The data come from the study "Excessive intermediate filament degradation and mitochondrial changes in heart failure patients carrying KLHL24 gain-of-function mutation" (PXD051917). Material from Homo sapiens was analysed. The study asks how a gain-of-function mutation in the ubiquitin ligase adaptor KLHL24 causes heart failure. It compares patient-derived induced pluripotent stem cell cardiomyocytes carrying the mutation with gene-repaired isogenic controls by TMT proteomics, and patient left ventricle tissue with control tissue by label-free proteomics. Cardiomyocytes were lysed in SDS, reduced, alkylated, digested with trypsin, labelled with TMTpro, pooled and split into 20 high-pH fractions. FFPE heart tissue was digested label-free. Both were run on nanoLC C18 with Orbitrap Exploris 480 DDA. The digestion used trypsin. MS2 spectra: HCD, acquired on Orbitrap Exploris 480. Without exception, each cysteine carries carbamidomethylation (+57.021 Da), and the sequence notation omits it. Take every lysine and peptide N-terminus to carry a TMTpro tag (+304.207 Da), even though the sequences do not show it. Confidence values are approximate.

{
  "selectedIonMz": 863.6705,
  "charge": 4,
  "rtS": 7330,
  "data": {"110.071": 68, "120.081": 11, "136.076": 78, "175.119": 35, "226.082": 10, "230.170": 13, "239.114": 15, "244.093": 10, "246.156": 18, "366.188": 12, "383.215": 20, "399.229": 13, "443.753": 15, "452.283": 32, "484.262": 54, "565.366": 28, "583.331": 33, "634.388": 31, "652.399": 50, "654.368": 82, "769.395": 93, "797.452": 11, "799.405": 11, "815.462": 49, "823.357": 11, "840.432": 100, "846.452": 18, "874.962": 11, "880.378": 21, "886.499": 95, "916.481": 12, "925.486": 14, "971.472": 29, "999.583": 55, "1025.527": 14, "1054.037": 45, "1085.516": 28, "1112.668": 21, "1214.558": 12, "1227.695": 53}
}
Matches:
1. FLSYALIDPTHEGTAEGMENMADAVTHAR - 99%
Modified residues: only the fixed ones
Source protein: Golgi-specific brefeldin A-resistance guanine nucleotide exchange factor 1 (GBF1, Q92538)
Position in protein: 92-120
Order not shown by the fragments: P9-E12, A15-E16
Matched peaks: 175.119 y1 | 246.156 y2 | 383.215 y3 | 484.262 y4 | 583.331 y5 | 654.368 y6 | 769.395 y7 | 840.432 y8 | 971.472 y9 | 1085.516 y10 | 1214.558 y11 | 452.283 b1 | 565.366 b2 | 652.399 b3 | 815.462 b4 | 886.499 b5 | 999.583 b6 | 1112.668 b7 | 1227.695 b8 | 846.452 b12++ | 874.962 b13++ | 925.486 b14++ | 1025.527 b16++ | 1054.037 b17++ | 366.188 y3-NH3 | 634.388 b3-H2O | 797.452 b4-H2O | 916.481 b14-H2O++ | 226.082 internal EN-H2O | 239.114 internal TH | 244.093 internal EN | 110.071 Imm-H | 120.081 Imm-F | 136.076 Imm-Y